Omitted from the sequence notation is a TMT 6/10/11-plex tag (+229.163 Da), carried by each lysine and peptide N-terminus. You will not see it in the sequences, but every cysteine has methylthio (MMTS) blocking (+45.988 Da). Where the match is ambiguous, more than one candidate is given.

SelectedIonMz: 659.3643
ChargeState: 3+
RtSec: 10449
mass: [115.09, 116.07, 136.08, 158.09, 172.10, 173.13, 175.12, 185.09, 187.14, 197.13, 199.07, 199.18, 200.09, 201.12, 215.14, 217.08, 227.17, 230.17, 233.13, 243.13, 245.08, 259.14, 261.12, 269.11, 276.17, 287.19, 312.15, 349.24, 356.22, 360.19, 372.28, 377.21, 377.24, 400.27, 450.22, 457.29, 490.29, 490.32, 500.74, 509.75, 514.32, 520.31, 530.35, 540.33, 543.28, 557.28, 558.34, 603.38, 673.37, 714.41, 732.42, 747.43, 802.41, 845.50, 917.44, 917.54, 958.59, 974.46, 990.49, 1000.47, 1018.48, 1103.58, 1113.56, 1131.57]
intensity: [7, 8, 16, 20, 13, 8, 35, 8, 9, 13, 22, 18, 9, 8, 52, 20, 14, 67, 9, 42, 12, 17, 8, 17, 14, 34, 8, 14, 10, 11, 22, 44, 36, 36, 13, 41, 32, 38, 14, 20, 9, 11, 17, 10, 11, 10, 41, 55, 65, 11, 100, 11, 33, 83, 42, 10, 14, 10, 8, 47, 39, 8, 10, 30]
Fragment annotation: 175.12 y1; 276.17 y2; 377.21 y3; 490.29 y4; 603.38 y5; 732.42 y6; 845.50 y7; 958.59 y8; 287.19 b1; 400.27 b2; 457.29 b3; 558.34 b4; 673.37 b5; 802.41 b6; 917.44 b7; 1018.48 b8; 1131.57 b9; 158.09 y1-17; 259.14 y2-17; 360.19 y3-17; 714.41 y6-18; 540.33 b4-18; 1000.47 b8-18; 1113.56 b9-18; 372.28 a2; 530.35 a4; 990.49 a8; 1103.58 a9; 187.14 int. TL-28; 197.13 int. TL-18; 199.07 int. TD-18; 199.18 int. LI-28; 215.14 int. TL; 217.08 int. TD; 227.17 int. LI; 243.13 int. IE; 245.08 int. DE; 356.22 int. LIE; 230.17 intact tag
First choice: GLGTDEDTLIEILTTR
P(correct): 90%
Elemental formula: C82[13C]4H147N20[15N]O31
Error: +1.7 ppm
Matched intensity: 79%
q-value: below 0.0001
Precursor neutral mass: 1975.071 Da
Residues whose order the peaks leave open: none

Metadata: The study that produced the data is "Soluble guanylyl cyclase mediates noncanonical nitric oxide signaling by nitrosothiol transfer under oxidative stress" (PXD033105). The study covers Mus musculus and Rattus norvegicus. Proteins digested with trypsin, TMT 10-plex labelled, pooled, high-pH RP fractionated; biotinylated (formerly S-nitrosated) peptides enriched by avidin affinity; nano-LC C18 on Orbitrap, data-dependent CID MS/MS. The protein sample was treated with trypsin for digestion. The instrument used was Q Exactive HF.